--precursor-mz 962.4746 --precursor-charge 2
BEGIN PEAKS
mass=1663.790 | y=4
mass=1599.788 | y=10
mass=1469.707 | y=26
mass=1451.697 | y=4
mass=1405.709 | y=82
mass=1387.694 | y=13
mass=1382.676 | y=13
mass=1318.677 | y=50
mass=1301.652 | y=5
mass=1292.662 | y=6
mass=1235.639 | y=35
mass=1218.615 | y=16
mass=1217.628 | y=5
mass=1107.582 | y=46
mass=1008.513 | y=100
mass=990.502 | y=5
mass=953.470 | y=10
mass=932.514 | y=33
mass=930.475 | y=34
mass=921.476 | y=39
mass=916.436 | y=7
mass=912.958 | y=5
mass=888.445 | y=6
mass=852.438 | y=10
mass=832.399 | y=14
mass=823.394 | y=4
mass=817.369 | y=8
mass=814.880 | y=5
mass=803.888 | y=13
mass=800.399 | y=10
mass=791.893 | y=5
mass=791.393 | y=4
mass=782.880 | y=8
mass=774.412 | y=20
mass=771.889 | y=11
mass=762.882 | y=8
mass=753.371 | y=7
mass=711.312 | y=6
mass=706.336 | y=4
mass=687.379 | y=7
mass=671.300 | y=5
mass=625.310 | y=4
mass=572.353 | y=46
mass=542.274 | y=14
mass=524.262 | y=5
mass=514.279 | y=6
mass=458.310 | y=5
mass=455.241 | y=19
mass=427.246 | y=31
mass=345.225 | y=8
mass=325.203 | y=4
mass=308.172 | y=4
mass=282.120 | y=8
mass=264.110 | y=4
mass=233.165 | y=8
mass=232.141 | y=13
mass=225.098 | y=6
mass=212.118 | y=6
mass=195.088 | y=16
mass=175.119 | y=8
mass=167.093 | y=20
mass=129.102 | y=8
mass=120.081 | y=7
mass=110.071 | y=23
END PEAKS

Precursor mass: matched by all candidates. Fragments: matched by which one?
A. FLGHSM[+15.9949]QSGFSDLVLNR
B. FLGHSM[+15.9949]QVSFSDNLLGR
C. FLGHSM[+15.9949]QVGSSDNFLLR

Answer B: FLGHSM[+15.9949]QVSFSDNLLGR.

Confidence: 99%
Labelled peaks: y1 = 175.119, y2 = 232.141, y3 = 345.225, y4 = 458.310, y5 = 572.353, y6 = 687.379, y7 = 774.412, y8 = 921.476, y9 = 1008.513, y10 = 1107.582, y11 = 1235.639, y12 = 1382.676, y13 = 1469.707, y14++ = 803.888, y15 = 1663.790, y15++ = 832.399, b4 = 455.241, b5 = 542.274, b7 = 817.369, b8 = 916.436, y9-H2O = 990.502, y11-H2O = 1217.628, y11-NH3 = 1218.615, y12-CH4SO = 1318.677, y13-CH4SO = 1405.709, y13-H2O = 1451.697, y14-CH4SO++ = 771.889, y15-CH4SO = 1599.788, y15-CH4SO++ = 800.399, y15-H2O++ = 823.394, b5-H2O = 524.262, b6-CH4SO = 625.310, b6-H2O = 671.300, b7-CH4SO = 753.371, b8-CH4SO = 852.438, a2 = 233.165, a4 = 427.246, a5 = 514.279, a8 = 888.445, parent-CH4SO++ = 930.475, parent-H2O++ = 953.470, int(GH-CO) = 167.093, int(GH) = 195.088, int(HS) = 225.098, int(GHS-H2O) = 264.110, int(GHS) = 282.120, int(LGH) = 308.172, Imm-H = 110.071, Imm-F = 120.081